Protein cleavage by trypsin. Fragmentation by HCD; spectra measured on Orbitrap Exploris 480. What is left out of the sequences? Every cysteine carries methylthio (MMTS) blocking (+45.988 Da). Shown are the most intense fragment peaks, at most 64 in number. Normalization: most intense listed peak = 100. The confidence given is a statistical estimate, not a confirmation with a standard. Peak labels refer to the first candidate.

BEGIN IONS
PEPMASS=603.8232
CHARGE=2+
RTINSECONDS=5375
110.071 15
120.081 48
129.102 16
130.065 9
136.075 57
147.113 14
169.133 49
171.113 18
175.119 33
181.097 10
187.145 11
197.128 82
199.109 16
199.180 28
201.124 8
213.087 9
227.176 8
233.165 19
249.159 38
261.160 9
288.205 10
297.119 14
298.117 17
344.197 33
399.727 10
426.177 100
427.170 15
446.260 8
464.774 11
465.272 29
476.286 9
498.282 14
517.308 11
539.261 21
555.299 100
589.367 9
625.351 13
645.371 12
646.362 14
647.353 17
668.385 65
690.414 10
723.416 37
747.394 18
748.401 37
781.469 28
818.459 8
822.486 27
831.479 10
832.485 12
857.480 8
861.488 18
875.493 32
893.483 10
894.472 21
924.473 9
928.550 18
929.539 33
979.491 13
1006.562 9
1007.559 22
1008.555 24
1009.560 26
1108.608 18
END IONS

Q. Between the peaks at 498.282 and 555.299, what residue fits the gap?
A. Gap 57.017: glycine (G), residue mass 57.021.

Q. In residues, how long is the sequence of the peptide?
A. Number of residues: 10.

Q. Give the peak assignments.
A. y1 +R at 175.119, y4 +SVH at 498.282, y5 +G at 555.299, y6 +L at 668.385, y7 +L at 781.469, b2 +(-17.03)-QW at 298.117, b3 +Q at 426.177, b4 +L at 539.261, y8-H2O++ at 446.260, imm(H) at 110.071

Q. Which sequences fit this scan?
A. (-17.03)-QWQLLGSVHR
Certainty: almost certain
Not ruled out: none in contention

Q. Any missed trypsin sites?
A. None present.

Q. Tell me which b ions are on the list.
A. b2, b3 and b4.

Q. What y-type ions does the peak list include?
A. y1, y4, y5, y6 and y7.

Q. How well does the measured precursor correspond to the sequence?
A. By calculation the m/z is 603.8225, which means an error of +1.1 ppm.